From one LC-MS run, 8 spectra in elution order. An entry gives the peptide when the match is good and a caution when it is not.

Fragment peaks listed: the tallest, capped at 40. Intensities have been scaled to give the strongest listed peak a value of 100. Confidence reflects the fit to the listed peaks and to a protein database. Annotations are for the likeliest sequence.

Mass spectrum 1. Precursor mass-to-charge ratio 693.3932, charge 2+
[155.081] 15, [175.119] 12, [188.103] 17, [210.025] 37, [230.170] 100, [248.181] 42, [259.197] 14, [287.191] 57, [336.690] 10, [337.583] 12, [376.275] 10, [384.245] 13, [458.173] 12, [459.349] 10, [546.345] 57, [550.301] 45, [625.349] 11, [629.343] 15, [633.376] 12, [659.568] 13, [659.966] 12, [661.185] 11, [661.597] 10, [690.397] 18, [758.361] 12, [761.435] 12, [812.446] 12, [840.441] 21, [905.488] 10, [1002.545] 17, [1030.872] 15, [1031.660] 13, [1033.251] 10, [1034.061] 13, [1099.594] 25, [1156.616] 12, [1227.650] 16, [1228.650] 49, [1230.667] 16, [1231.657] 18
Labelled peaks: 376.275 [y_1 +K(tmt)]; 546.345 [y_3 +P(ox)G]; 633.376 [y_4 +S]; 690.397 [y_5 +G]; 761.435 [y_6 +A]; 905.488 [y_8 +GS]; 1002.545 [y_9 +P]; 1099.594 [y_10 +P]; 550.301 [y_10++]; 287.191 [b_1 +(tmt)-G]; 384.245 [b_2 +P]; 625.349 [b_5 +PGS]; 840.441 [b_8 +AGS]; 259.197 [a_1]; 812.446 [a_8]; 230.170 [cleaved tag]
Interpretation: (tmt)-GPPGSAGSP(ox)GK(tmt), moderate, 75%

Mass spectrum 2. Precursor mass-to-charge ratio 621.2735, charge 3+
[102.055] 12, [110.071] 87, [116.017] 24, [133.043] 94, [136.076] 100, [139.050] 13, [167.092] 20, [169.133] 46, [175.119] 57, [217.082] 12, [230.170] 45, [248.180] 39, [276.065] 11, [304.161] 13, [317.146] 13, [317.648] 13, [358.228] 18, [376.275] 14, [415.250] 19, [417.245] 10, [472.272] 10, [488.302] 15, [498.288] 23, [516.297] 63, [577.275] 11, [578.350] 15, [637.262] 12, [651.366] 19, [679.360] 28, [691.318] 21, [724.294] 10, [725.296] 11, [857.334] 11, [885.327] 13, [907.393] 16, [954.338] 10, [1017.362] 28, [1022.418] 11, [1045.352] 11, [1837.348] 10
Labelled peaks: 175.119 [y_1 +R]; 304.161 [y_2 +E]; 417.245 [y_3 +L]; 577.275 [y_4 +C(cam)]; 691.318 [y_5 +N]; 907.393 [y_7 +SE]; 1022.418 [y_8 +D]; 358.228 [b_1 +(tmt)-Q]; 415.250 [b_2 +G]; 516.297 [b_3 +T]; 679.360 [b_4 +Y]; 498.288 [b_3-H2O]; 488.302 [a_3]; 651.366 [a_4]; 217.082 [int(SE)]; 276.065 [int(C(cam)D)]; 102.055 [imm. E]; 133.043 [imm. C(cam)]; 136.076 [imm. Y]; 230.170 [cleaved tag]
Interpretation: (tmt)-QGTYC(cam)DSENC(cam)LER selected as M+1, very strong, 99%
Modified residues: a TMT 6/10/11-plex tag on the N-terminus, carbamidomethylation on C5 and carbamidomethylation on C10
Theoretical neutral mass: 1859.7981 Da
Residues whose order the peaks leave open: S7-E8

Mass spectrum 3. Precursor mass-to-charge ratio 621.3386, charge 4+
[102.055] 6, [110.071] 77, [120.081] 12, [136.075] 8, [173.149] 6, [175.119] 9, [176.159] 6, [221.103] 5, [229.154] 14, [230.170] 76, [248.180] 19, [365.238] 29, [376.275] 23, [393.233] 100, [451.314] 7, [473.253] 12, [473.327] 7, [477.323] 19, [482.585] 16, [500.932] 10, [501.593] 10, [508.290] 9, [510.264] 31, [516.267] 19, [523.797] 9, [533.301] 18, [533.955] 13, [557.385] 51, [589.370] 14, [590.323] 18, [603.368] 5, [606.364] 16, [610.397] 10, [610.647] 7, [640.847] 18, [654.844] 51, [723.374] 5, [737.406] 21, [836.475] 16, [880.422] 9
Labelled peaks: 376.275 [y_1 +K(tmt)]; 477.323 [y_2 +T]; 606.364 [y_3 +E]; 737.406 [y_4 +M]; 836.475 [y_5 +V]; 533.301 [b_5++]; 590.323 [b_6++ +N]; 654.844 [b_7++ +E]; 723.374 [b_8++ +H]; 482.585 [b_8+++]; 516.267 [b_9+++ +T]; 102.055 [imm. E]; 110.071 [imm. H]; 120.081 [imm. F]; 230.170 [cleaved tag]
Interpretation: (tmt)-SK(tmt)FEDNEHTVVMETK(tmt) selected as M+1, very strong, 99%
Modified residues: a TMT 6/10/11-plex tag on the N-terminus, a TMT 6/10/11-plex tag on K2 and a TMT 6/10/11-plex tag on K15
Theoretical neutral mass: 2480.3190 Da
Residues whose order the peaks leave open: S1-D5

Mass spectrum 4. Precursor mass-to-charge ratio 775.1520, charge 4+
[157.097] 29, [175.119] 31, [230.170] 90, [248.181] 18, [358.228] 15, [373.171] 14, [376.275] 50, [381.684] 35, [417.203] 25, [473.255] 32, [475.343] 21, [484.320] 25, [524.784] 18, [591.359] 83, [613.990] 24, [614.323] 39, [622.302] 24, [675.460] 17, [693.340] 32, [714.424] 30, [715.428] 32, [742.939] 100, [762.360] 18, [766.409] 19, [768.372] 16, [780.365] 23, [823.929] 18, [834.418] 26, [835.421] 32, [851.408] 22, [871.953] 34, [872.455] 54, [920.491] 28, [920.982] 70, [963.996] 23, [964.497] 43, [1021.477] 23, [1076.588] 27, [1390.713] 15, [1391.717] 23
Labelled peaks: 376.275 [y_1 +K(tmt)]; 484.320 [y_4++ +K(tmt)FS]; 871.953 [y_11++]; 622.302 [b_3 +(tmt)-DYN]; 693.340 [b_4 +A]; 780.365 [b_5 +S]; 851.408 [b_6 +A]; 762.360 [b_5-H2O]; 1021.477 [b_8-H2O]; 230.170 [cleaved tag]; 872.455 [y_11++ iso1]
Interpretation: (tmt)-DYNASASTISP(ox)PSSMEEDK(tmt)FSK(tmt) selected as M+3, weak, 50%; (tmt)-DYNASASTISPPSSM(ox)EEDK(tmt)FSK(tmt) selected as M+3, very weak, 25%
The doubt is over which residue is modified.

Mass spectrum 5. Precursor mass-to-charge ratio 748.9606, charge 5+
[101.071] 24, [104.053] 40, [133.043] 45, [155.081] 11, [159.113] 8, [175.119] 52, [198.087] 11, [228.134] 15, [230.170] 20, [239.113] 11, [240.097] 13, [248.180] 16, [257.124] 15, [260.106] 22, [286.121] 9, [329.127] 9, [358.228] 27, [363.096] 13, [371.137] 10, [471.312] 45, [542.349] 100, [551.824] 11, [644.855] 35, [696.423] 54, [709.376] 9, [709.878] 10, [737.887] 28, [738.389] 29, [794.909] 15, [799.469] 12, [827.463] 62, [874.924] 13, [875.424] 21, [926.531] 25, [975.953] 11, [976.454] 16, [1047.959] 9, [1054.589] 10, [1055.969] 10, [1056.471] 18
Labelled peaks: 175.119 [y_1 +R]; 551.824 [y_7++]; 644.855 [y_9++ +GE]; 709.376 [y_10++ +E]; 737.887 [y_11++ +G]; 794.909 [y_12++ +N]; 874.924 [y_13++ +C(cam)]; 975.953 [y_15++ +SD]; 1055.969 [y_16++ +C(cam)]; 358.228 [b_1 +(tmt)-Q]; 471.312 [b_2 +L]; 542.349 [b_3 +A]; 696.423 [b_5 +PG]; 827.463 [b_6 +M]; 926.531 [b_7 +V]; 1054.589 [b_8 +Q]; 799.469 [a_6]; 155.081 [int(PG)]; 228.134 [int(VQ)]; 257.124 [int(QQ)]; 260.106 [int(QM)]; 286.121 [int(PGM)]; 363.096 [int(C(cam)SD)]; 101.071 [imm. Q]; 104.053 [imm. M]; 133.043 [imm. C(cam)]; 230.170 [cleaved tag]; 709.878 [y_10++ iso1]; 738.389 [y_11++ iso1]; 875.424 [y_13++ iso1]; 976.454 [y_15++ iso1]; 1056.471 [y_16++ iso1]
Interpretation: (tmt)-QLAPGMVQQMQSVC(cam)SDC(cam)NGEGEVINEK(tmt)DR selected as M+3, strong, 90%
Modified residues: a TMT 6/10/11-plex tag on the N-terminus, carbamidomethylation on C14, carbamidomethylation on C17 and a TMT 6/10/11-plex tag on K27
Theoretical neutral mass: 3736.7683 Da
Residues whose order the peaks leave open: P4-G5, Q9-V13, S15-D16, G21-E22, V23-D28

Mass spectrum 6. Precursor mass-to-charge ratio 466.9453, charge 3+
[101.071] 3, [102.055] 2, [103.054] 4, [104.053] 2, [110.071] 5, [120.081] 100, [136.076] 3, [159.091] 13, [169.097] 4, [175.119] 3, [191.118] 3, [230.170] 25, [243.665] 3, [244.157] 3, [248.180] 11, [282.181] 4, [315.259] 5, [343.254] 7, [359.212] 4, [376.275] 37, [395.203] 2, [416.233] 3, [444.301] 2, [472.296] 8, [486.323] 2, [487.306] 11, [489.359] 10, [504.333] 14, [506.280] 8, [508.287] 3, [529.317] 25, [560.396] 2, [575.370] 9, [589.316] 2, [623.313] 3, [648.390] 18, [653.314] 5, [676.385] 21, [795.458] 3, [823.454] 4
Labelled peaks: 376.275 [y_1 +K(tmt)]; 504.333 [y_2 +Q]; 575.370 [y_3 +A]; 343.254 [b_1 +(tmt)-L]; 472.296 [b_2 +E]; 529.317 [b_3 +G]; 676.385 [b_4 +F]; 823.454 [b_5 +F]; 486.323 [y_2-H2O]; 487.306 [y_2-NH3]; 244.157 [y_2-NH3++]; 315.259 [a_1]; 444.301 [a_2]; 648.390 [a_4]; 795.458 [a_5]; 101.071 [imm. Q]; 102.055 [imm. E]; 120.081 [imm. F]; 230.170 [cleaved tag]
Interpretation: (tmt)-LEGFFAQK(tmt) selected as M+1, very strong, 99%
Modified residues: a TMT 6/10/11-plex tag on the N-terminus and a TMT 6/10/11-plex tag on K8
Theoretical neutral mass: 1396.8120 Da
Residues whose order the peaks leave open: none

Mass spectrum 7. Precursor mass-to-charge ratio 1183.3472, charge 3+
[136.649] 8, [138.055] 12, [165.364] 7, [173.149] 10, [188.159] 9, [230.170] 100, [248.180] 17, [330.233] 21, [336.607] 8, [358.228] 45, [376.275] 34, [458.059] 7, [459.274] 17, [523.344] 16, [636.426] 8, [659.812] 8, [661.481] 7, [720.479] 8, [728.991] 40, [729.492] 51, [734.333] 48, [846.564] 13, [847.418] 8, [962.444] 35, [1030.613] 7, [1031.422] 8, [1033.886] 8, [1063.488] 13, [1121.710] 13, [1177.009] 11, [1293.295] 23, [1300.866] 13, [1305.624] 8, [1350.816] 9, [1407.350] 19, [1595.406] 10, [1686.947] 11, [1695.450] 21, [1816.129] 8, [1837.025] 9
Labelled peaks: 376.275 [y_1 +K(tmt)]; 523.344 [y_2 +F]; 636.426 [y_3 +L]; 846.564 [y_5 +PL]; 1300.866 [y_7 +PK(tmt)]; 728.991 [y_8++ +R]; 358.228 [b_1 +(tmt)-Q]; 459.274 [b_2 +T]; 734.333 [b_4 +C(cam)D]; 847.418 [b_5 +L]; 962.444 [b_6 +D]; 1063.488 [b_7 +T]; 1305.624 [b_9 +LE]; 720.479 [y_8-NH3++]; 330.233 [a_1]; 1177.009 [precursor-NH3+++]; 230.170 [cleaved tag]; 729.492 [y_8++ iso1]
Interpretation: (tmt)-QTC(cam)DLDTLESLLLTAADRPK(tmt)PLLFK(tmt) selected as M+2, very strong, 99%
Modified residues: a TMT 6/10/11-plex tag on the N-terminus, carbamidomethylation on C3, a TMT 6/10/11-plex tag on K20 and a TMT 6/10/11-plex tag on K25
Theoretical neutral mass: 3545.0147 Da
Residues whose order the peaks leave open: C3-D4, L8-E9, S10-D17, P19-K20, P21-L22

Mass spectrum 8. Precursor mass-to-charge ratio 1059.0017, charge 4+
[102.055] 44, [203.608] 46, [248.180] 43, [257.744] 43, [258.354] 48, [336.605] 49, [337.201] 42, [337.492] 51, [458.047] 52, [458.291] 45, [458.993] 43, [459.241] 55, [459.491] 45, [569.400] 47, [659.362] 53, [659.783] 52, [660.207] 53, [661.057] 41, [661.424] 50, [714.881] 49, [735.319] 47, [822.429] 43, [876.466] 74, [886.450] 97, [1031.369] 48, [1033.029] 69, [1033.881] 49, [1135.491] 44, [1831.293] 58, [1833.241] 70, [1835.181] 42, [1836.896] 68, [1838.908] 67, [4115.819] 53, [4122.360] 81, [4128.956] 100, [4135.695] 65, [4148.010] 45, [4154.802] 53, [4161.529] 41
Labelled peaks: 735.319 [y_6]; 1135.491 [y_10]; 876.466 [b_5]; 714.881 [b_10++]; 886.450 [b_13++ +VDE]; 102.055 [imm. E]
Interpretation: (tmt)-FPQHHPQVIDVDEVEETGVVFSYNTGSQQTC(cam)ANNR selected as M+1, weak, 55%

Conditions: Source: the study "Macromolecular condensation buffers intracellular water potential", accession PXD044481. The specimen is from Mus musculus. Sample conditions: material: primary lung fibroblasts; tmt channels: control, hypoosmotic, hyperosmotic, low temperature, high temperature (duplicates) mixed in one run. Proteins were digested with trypsin. The peptide ions were fragmented by HCD; the mass spectrometer was Q Exactive.